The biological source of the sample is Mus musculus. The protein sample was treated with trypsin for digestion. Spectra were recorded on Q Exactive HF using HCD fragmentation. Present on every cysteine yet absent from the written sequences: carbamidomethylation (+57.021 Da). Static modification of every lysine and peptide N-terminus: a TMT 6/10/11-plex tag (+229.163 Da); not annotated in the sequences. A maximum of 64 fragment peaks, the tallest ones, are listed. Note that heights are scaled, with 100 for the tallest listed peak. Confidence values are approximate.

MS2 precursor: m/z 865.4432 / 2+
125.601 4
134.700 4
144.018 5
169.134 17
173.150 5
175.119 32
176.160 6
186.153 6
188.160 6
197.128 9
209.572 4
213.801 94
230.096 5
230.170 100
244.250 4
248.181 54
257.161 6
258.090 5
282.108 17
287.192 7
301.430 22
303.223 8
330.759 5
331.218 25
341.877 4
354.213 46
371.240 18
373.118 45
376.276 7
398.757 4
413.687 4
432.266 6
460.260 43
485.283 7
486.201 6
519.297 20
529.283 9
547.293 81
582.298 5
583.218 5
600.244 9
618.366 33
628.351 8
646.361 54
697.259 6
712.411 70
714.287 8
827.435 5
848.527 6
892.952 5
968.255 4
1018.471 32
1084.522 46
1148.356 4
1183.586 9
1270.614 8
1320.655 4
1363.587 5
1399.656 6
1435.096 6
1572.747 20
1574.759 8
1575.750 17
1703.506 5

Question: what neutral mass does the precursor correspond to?
1728.872 Da. Working: subtract the proton mass 1.00728 from the m/z, then multiply by 2.

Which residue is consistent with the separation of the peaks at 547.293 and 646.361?
Gap 99.068: valine (V), residue mass 99.068.

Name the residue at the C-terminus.
Arginine (R).

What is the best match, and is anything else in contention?
TESVPCDINNPVR 0.99

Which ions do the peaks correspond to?
169.134 -> internal VP-28 | 175.119 -> y1 | 197.128 -> internal VP | 230.096 -> internal PC-28 | 230.170 -> tag ion | 257.161 -> y2-17 | 258.090 -> internal PC | 303.223 -> a1 | 331.218 -> b1 | 354.213 -> y3-17 | 371.240 -> y3 | 373.118 -> internal PCD | 432.266 -> a2 | 460.260 -> b2 | 485.283 -> y4 | 486.201 -> internal PCDI | 519.297 -> a3 | 529.283 -> b3-18 | 547.293 -> b3 | 582.298 -> y5-17 | 600.244 -> internal PCDIN | 618.366 -> a4 | 628.351 -> b4-18 | 646.361 -> b4 | 712.411 -> y6 | 714.287 -> internal PCDINN | 827.435 -> y7 | 1018.471 -> b7 | 1084.522 -> y9 | 1183.586 -> y10 | 1270.614 -> y11 | 1399.656 -> y12

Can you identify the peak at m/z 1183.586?
That's y10 at m/z 1183.586, in other words the last 10 residues (VPCDINNPVR), charge 1+.

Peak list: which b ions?
b1, b2, b3, b4 and b7.